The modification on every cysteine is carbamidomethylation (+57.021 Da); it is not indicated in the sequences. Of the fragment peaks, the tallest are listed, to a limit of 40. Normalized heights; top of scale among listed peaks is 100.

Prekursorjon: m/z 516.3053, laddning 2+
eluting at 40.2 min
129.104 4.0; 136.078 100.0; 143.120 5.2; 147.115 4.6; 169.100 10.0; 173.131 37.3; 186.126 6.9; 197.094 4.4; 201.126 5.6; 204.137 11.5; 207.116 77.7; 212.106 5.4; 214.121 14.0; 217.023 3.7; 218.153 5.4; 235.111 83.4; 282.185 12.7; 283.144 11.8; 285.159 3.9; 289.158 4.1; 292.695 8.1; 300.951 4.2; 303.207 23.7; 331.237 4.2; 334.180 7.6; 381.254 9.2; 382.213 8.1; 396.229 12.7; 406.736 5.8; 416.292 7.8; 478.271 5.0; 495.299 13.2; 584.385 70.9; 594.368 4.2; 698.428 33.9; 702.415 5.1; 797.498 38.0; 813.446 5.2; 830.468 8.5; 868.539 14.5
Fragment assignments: [(136.078, "immonium Y"), (235.111, "b2"), (207.116, "a2"), (584.385, "y6"), (797.498, "y8"), (698.428, "y7"), (303.207, "y3"), (868.539, "y9"), (214.121, "VN internal"), (282.185, "PAI internal"), (396.229, "NPAI internal"), (283.144, "NPA internal"), (204.137, "y2"), (169.100, "PA internal"), (381.254, "PAIV internal"), (292.695, "y6++"), (382.213, "AVNP internal"), (416.292, "y4"), (334.180, "b3"), (186.126, "y2-H2O"), (212.106, "NP internal"), (147.115, "y1"), (129.104, "y1-H2O"), (285.159, "AVN internal")]
Peptide call: YAVNPAIVGK
Confidence in the match: very strong
Close rivals: none
Modified residues: none
Elemental formula: C48H78N12O13
Precursor mass error: +14.4 ppm
Matched intensity: 83%
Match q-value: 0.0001
Species: Carnobacterium maltaromaticum
Order not shown by the fragments: P5-A6

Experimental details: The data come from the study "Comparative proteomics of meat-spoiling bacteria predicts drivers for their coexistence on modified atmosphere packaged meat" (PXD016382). Recorded for this sample: material: bacterial cells; medium: meat simulation medium; time: exponential growth phase. The proteins were cleaved with trypsin. The instrument in this experiment was Q Exactive HF-X; ions were fragmented by HCD.